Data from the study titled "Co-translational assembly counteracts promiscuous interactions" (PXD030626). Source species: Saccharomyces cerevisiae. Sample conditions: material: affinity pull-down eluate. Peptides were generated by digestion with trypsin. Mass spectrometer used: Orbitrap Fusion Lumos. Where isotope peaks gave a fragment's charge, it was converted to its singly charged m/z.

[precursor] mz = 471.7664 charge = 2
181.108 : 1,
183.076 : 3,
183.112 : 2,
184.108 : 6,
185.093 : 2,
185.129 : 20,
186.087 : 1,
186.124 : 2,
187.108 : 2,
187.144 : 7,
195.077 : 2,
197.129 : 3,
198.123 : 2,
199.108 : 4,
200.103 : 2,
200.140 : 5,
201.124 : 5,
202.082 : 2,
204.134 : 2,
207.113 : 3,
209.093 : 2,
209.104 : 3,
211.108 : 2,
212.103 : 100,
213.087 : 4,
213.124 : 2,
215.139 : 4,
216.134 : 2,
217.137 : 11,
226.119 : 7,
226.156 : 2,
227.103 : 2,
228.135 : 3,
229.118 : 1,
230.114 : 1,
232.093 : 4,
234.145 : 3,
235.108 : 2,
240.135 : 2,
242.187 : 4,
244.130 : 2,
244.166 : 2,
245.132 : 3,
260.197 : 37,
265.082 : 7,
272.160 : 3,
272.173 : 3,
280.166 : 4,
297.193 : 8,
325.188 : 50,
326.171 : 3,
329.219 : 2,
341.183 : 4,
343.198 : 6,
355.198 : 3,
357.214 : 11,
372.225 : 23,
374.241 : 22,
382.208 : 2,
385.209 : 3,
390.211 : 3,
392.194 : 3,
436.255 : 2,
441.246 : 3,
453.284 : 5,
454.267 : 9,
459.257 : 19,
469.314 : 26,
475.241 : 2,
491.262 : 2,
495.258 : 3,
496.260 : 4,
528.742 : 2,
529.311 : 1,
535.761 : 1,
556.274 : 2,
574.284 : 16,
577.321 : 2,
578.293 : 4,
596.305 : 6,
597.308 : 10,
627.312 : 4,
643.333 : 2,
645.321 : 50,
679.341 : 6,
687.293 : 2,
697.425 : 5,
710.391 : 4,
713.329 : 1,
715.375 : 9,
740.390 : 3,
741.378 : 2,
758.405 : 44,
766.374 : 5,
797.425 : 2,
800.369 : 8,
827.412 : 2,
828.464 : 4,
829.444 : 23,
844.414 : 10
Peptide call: LAIADSPQK (0.99)
Modifications: none; Chemical formula: C41H71N11O14; Monoisotopic mass: 941.5182 Da; Share of listed intensity explained: 29%; Protein: Proteasome component ECM29 (ECM29, P38737); Residues: 21-29; Order taken from the database: P7-K9
Assignments:
372.225	y3+
459.257	y4+
574.284	y5+
645.321	y6+
758.405	y7+
829.444	y8+
185.129	b2+
355.198	y3-NH3+
441.246	y4-H2O+
556.274	y5-H2O+
627.312	y6-H2O+
740.390	y7-H2O+
741.378	y7-NH3+